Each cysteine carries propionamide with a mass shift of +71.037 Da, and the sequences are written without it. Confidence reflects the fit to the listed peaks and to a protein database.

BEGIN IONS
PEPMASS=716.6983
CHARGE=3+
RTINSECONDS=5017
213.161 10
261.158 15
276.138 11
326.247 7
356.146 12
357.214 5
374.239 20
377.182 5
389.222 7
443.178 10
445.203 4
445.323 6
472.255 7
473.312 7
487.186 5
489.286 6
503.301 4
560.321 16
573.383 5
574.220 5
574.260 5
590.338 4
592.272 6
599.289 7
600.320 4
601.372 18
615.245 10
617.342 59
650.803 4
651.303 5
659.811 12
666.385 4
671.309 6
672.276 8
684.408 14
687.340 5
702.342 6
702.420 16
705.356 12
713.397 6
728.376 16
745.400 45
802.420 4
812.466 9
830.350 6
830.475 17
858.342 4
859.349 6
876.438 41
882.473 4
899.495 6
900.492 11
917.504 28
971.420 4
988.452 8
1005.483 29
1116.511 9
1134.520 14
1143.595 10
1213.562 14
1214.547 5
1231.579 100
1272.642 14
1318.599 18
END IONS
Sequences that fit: {"VLLFQTQSPEEMQGWINK": 0.99}
Modified residues: none
Formula: C97H150N24O29S
Monoisotopic mass: 2147.0721 Da
Mass error: +0.4 ppm
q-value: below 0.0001
From protein: PH and SEC7 domain-containing protein 3 (PSD3, Q9NYI0)
Protein positions: 875-892
Precursor neutral mass: 2147.073 Da
What each peak is: y10 (1231.579) | y5 (617.342) | y6 (745.400) | y7 (876.438) | y8 (1005.483) | b8 (917.504) | y3 (374.239) | b5 (601.372) | y11 (1318.599) | b7 (830.475) | b6 (702.420) | y6-NH3 (728.376) | y4 (560.321) | y2 (261.158) | y9 (1134.520) | b6-H2O (684.408) | y10-H2O (1213.562) | b11 (1272.642) | int. PEE (356.146) | y11 2+ (659.811) | b8-NH3 (900.492) | int. SPEE (443.178) | b10 (1143.595) | int. PEEMQ (615.245) | b2 (213.161) | b7-H2O (812.466) | y9-H2O (1116.511) | y8-NH3 (988.452) | b3 (326.247) | b4 (473.312) | int. LFQ (389.222) | b8-H2O (899.495) | y11-NH3 2+ (651.303) | y10-NH3 (1214.547) | y3-NH3 (357.214) | int. FQT (377.182) | int. PEEM (487.186) | y11-H2O 2+ (650.803) | y5-NH3 (600.320) | int. QTQS (445.203)

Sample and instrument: Sample from Homo sapiens. Pathological Tau was isolated from post-mortem brains of people with different tauopathies (Alzheimer disease, familial AD, chronic traumatic encephalopathy, corticobasal degeneration, Pick's disease, progressive supranuclear palsy, dementia with Lewy bodies) and healthy controls to map disease-specific post-translational modifications. This subset holds data-dependent acquisition runs of sarkosyl-insoluble Tau fractions from Alzheimer disease and chronic traumatic encephalopathy cases. Experimental condition: material: cerebral cortex; clinical group: chronic traumatic encephalopathy; extract: sarkosyl-insoluble fraction. The proteins underwent trypsin digestion. Instrument = timsTOF Pro.